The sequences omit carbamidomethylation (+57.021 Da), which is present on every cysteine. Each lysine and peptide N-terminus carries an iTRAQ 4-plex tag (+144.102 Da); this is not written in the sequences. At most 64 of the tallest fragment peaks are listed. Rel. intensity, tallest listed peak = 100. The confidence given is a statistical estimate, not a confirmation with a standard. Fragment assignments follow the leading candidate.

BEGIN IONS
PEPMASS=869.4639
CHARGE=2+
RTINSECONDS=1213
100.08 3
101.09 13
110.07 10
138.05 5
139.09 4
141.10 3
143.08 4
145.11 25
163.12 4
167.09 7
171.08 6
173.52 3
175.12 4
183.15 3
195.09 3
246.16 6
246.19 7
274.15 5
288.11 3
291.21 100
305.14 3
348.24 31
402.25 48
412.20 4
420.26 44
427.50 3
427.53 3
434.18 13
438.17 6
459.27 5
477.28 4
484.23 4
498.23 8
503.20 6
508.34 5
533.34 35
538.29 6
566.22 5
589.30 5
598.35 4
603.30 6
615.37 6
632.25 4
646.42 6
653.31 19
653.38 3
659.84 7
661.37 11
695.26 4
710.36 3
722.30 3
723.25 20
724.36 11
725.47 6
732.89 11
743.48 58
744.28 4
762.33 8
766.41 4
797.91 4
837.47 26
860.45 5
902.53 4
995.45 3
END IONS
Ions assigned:
y1	291.21
y2	420.26
y3	533.34
y4	646.42
y5	743.48
y6^2+	508.34
y9^2+	732.89
b1	274.15
b2	434.18
b4	723.25
b5	995.45
b5^2+	498.23
b7^2+	603.30
b8^2+	659.84
b9^2+	724.36
y2-H2O	402.25
y5-H2O	725.47
a1	246.16
a3	566.22
a4	695.26
prec-H2O^2+	860.45
int CCEK	722.30
intact tag	145.11
Sequences that fit: {"ECCEKPLLEK": "99%"}
Chemical formula: C66[13C]9H128N17[15N]3O22S2 | Monoisotopic mass: 1736.9166 Da | Share of listed intensity explained: 62% | Neutral mass: 1736.913 Da | Order not shown by the fragments: C3-E4

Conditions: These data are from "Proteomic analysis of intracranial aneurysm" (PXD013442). Sample from Homo sapiens. Experimental condition: material: brain vessel tissue; groups in itraq mix: control and three intracranial aneurysm subgroups (pooled). Protease: trypsin. Data were collected with HCD fragmentation on LTQ Orbitrap.